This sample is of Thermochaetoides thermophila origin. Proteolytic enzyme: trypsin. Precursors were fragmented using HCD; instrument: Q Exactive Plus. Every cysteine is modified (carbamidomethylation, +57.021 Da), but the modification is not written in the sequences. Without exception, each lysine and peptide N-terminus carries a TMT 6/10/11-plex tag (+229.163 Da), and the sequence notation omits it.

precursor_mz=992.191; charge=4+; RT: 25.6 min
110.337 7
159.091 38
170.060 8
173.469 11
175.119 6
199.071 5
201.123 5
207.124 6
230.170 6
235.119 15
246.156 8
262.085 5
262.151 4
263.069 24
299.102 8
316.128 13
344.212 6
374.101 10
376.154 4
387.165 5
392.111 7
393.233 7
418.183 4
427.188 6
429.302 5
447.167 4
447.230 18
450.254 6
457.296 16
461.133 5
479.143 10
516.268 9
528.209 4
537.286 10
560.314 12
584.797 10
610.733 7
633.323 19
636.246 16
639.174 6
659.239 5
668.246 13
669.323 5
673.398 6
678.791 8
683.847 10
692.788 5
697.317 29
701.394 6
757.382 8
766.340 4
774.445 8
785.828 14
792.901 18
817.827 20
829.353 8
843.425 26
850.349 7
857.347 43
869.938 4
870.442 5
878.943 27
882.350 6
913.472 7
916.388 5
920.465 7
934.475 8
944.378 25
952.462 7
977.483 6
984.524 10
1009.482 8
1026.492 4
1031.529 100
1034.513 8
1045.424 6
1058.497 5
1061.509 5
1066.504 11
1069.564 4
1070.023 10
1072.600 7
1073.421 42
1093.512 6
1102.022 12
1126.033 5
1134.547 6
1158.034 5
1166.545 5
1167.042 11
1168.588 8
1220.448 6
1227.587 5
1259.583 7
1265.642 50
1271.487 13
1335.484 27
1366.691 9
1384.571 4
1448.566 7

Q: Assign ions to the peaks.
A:
ion	m/z
y1 +R	175.119
y2 +S	262.151
y4 +GQ	447.230
y5 +I	560.314
y6 +I	673.398
y7 +T	774.445
y8 +C	934.475
y9 +P	1031.529
y9++	516.268
y10 +H	1168.588
y10++	584.797
y11 +P	1265.642
y11++	633.323
y12 +T	1366.691
y12++	683.847
y13++ +F	757.382
y14++ +A	792.901
y15++ +T	843.425
y16++ +A	878.943
y17++ +M[+15.9949]	952.462
y18++ +N	1009.482
y19++ +N	1066.504
y20++ +A	1102.022
y21++ +E	1166.545
y22++ +W	1259.583
b1 +Y	393.233
b2 +G	450.254
b3 +S	537.286
b4 +C	697.317
b5 +C	857.347
b6 +S	944.378
b7 +E	1073.421
b8 +M[+15.9949]	1220.448
b9 +D	1335.484
b10 +I	1448.566
y16-H2O++	869.938
y17-CH4SO++	920.465
y18-CH4SO++	977.483
y20-CH4SO++	1070.023
y20-NH3++	1093.512
y21-CH4SO++	1134.547
y21-NH3++	1158.034
y22-CH4SO++	1227.587
b9-CH4SO	1271.487
b10-CH4SO	1384.571
a4	669.323
a5	829.353
a6	916.388
a7	1045.424
PH-CO internal	207.124
PH internal	235.119
NM[+15.9949] internal	262.085
M[+15.9949]D internal	263.069
WE internal	316.128
EM[+15.9949]D-H2O internal	374.101
M[+15.9949]DI internal	376.154
WEA internal	387.165
EM[+15.9949]D internal	392.111
ANNM[+15.9949] internal	447.167
SEM[+15.9949]D internal	479.143
imm. W	159.091
cleaved tag	230.170
y16-H2O++ iso1	870.442
y21++ iso1	1167.042

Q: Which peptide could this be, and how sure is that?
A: YGSCCSEM[+15.9949]DIWEANNM[+15.9949]ATAFTPHPCTIIGQSR
Match probability: 90%

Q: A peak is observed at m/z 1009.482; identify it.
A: You are looking at y18++ at m/z 1009.482, which corresponds to the last 18 residues (NMATAFTPHPCTIIGQSR), charge 2+.

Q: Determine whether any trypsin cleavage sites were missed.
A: Zero.

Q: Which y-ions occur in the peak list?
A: y1, y2, y4, y5, y6, y7, y8, y9, y10, y11, y12, y13, y14, y15, y16, y17, y18, y19, y20, y21 and y22.

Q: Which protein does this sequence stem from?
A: Glucanase (CTHT_0031000, G0S477, Chaetomium thermophilum), residues 225 to 256.